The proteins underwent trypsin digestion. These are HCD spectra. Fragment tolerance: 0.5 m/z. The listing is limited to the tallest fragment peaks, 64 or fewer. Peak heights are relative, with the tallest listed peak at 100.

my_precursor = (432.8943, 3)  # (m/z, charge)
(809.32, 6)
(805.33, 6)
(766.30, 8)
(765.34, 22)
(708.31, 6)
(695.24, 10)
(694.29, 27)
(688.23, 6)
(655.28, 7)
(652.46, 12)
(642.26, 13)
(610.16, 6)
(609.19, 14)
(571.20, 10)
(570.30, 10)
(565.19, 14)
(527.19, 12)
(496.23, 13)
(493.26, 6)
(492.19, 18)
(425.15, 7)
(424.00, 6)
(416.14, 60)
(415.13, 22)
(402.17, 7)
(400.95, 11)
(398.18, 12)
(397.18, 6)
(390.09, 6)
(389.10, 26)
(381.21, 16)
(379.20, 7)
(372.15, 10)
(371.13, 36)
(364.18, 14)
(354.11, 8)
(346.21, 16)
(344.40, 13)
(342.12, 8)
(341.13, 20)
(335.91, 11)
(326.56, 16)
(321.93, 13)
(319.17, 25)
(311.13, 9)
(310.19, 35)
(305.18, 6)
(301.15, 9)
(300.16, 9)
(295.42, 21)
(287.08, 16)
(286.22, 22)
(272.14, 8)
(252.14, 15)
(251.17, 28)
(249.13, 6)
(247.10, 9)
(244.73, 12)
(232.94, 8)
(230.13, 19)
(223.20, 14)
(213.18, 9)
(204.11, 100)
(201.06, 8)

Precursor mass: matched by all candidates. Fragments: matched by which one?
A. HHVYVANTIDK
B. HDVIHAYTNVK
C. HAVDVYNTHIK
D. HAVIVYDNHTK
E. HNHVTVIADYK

E, peptide HNHVTVIADYK.

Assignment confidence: 99%
Fragment assignments:
244.73 → b4^2+
295.42 → b5^2+
305.18 → y5^2+
310.19 → y2
371.13 → b3-18
372.15 → b3-18 M+1
389.10 → b3
390.09 → b3 M+1
425.15 → y3
496.23 → y4
609.19 → y5
610.16 → y5 M+1
688.23 → b6
708.31 → y6
809.32 → y7